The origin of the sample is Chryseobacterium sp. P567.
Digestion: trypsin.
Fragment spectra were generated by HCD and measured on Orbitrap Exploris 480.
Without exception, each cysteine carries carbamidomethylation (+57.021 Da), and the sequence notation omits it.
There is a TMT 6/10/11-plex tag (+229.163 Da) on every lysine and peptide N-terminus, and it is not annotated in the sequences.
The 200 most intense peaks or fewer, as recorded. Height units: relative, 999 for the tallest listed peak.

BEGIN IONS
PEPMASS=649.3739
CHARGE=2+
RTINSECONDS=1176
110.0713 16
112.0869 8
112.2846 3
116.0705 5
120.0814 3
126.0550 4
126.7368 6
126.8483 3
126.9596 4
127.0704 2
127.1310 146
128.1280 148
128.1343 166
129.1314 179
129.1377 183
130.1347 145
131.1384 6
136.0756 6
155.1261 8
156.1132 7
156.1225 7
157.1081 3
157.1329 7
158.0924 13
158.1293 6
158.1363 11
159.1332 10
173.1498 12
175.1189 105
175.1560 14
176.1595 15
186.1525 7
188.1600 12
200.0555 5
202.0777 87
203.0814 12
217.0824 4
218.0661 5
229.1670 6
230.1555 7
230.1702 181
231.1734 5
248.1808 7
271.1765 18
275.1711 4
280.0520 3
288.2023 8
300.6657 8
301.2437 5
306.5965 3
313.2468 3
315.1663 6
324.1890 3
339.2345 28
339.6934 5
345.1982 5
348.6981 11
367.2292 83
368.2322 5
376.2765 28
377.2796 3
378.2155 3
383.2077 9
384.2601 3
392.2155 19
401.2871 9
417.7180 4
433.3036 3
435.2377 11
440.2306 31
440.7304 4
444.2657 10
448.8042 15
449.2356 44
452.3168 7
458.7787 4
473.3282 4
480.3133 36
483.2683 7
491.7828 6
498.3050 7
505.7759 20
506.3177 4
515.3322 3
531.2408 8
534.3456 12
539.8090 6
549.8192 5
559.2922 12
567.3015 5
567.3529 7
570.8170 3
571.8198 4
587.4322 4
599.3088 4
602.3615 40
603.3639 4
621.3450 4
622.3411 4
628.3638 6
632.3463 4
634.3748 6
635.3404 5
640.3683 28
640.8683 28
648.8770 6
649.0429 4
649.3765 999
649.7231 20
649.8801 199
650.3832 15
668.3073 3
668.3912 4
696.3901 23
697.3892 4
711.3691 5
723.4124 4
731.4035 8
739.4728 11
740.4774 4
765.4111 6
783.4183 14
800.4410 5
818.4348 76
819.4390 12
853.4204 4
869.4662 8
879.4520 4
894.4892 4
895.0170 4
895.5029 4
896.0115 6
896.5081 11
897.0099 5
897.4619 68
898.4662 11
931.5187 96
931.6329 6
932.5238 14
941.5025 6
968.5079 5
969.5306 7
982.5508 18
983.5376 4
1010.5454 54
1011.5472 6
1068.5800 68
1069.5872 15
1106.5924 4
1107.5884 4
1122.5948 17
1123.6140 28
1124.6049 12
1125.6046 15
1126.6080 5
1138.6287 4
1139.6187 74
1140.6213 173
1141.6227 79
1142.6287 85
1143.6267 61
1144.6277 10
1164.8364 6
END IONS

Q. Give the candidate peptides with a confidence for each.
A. HISESNLIR
Estimated confidence: near certain, 99%

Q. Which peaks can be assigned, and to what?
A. [(649.3765, "parent(2+)"), (649.8801, "parent(2+) isotope"), (129.1377, "reporter"), (230.1702, "whole tag"), (129.1314, "reporter"), (128.1343, "reporter"), (128.1280, "reporter"), (127.1310, "reporter"), (130.1347, "reporter"), (175.1189, "y1"), (931.5187, "y8"), (367.2292, "b1"), (818.4348, "y7"), (897.4619, "b6"), (1010.5454, "b7"), (449.2356, "b6(2+)"), (602.3615, "y5"), (480.3133, "b2"), (440.2306, "b6-H2O(2+)"), (339.2345, "a1"), (640.8683, "parent-H2O(2+) isotope"), (640.3683, "parent-H2O(2+)"), (696.3901, "b4"), (505.7759, "b7(2+)"), (392.2155, "b5(2+)"), (271.1765, "y2-NH3"), (982.5508, "a7"), (110.0713, "immonium H"), (650.3832, "parent(2+) 2nd isotope"), (783.4183, "b5"), (932.5238, "y8 isotope"), (158.0924, "y1-NH3"), (819.4390, "y7 isotope"), (898.4662, "b6 isotope"), (348.6981, "b4(2+)"), (401.2871, "y3"), (383.2077, "b5-H2O(2+)"), (731.4035, "y6"), (112.0869, "immonium R-NH3"), (288.2023, "y2"), (869.4662, "a6"), (498.3050, "y4-NH3"), (452.3168, "a2"), (1011.5472, "b7 isotope"), (131.1384, "reporter"), (315.1663, "SNL internal"), (765.4111, "b5-H2O"), (231.1734, "whole tag isotope"), (339.6934, "b4-H2O(2+)"), (368.2322, "b1 isotope"), (603.3639, "y5 isotope"), (697.3892, "b4 isotope"), (879.4520, "b6-H2O"), (440.7304, "b6-H2O(2+) isotope"), (668.3912, "a4"), (217.0824, "SE internal"), (157.1081, "y1-H2O"), (384.2601, "y3-NH3"), (515.3322, "y4")]

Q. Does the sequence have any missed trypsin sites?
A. No site was missed.